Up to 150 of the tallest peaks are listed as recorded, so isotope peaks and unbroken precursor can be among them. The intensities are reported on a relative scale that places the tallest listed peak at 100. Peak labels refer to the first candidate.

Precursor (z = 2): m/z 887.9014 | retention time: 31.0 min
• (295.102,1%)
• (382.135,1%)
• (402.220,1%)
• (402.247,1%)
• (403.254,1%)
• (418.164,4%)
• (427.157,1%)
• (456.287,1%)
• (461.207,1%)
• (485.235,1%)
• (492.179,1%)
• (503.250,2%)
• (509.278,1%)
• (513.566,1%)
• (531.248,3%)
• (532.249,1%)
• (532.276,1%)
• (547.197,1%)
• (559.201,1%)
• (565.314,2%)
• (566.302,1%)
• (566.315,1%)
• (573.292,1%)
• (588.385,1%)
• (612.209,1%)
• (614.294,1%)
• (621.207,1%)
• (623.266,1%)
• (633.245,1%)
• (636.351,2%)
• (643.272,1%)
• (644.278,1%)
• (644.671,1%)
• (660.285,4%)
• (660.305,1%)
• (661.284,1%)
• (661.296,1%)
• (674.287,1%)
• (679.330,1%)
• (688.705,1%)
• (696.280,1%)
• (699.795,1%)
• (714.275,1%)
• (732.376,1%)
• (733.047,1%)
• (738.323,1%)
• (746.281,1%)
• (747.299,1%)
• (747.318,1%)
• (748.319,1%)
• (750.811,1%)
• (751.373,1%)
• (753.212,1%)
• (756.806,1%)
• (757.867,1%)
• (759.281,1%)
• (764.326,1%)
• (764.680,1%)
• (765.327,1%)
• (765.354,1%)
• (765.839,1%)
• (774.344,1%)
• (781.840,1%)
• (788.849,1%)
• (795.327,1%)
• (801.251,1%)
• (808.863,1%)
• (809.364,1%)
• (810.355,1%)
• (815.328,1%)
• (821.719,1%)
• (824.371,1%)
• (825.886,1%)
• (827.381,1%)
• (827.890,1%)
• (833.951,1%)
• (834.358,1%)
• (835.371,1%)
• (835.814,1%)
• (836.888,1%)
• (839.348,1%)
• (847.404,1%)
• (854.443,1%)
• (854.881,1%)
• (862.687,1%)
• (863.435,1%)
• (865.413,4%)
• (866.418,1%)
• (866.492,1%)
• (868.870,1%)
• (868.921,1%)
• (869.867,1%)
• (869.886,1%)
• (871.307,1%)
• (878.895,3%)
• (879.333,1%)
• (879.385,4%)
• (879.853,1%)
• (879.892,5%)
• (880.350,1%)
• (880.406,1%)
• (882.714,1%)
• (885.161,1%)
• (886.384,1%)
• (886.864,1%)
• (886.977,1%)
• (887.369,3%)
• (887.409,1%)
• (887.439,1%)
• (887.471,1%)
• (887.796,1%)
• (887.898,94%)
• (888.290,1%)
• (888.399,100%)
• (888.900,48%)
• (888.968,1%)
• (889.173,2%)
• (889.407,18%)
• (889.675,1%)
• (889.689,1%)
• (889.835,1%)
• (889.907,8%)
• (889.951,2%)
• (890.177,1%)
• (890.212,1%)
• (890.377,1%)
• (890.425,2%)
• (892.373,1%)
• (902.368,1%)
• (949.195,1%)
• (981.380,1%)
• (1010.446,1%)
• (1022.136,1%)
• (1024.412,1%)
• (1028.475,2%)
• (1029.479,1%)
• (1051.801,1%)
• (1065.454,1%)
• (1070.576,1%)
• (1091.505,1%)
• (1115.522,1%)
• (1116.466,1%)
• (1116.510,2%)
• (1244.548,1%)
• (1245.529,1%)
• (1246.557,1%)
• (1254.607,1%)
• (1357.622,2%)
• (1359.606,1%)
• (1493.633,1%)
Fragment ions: 402.25 y3, 565.31 y4, 636.35 y5, 751.37 y6, 865.41 y7, 1028.48 y8, 1115.52 y9, 1244.55 y10, 1357.62 y11, 679.33 y11^2, 765.35 y13^2, 808.86 y14^2, 418.16 b5, 531.25 b6, 660.29 b7, 747.32 b8, 1024.41 b10, 847.40 y7-H2O, 892.37 b9-H2O, 503.25 a6, 878.90 precursor-H2O^2, 879.39 precursor-NH3^2, 887.90 precursor^2, 532.25 b6 13C, 566.32 y4 13C, 661.28 b7 13C, 809.36 y14^2 13C, 866.42 y7 13C, 879.89 precursor-NH3^2 13C, 888.40 precursor^2 13C, 888.90 precursor^2 13C2, 889.41 precursor^2 13C3, 1029.48 y8 13C
Best hit: TGSGDIESYNDAYQVR
Match confidence: 0.99
Other candidates: none
Explained intensity: 77%; Cleavages seen: 11 of 15; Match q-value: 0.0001; Source protein: Alpha-amylase (LOC539383, F1MP21); Protein positions: 158-173

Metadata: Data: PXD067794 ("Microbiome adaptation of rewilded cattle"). Organism of origin: Bos taurus. Sample details: material: feces; setting: rewilded free-ranging herd, forest and coastal foraging; extract: microbial cell protein, in-gel tryptic digest. Cleaved with trypsin. Instrument: timsTOF Pro.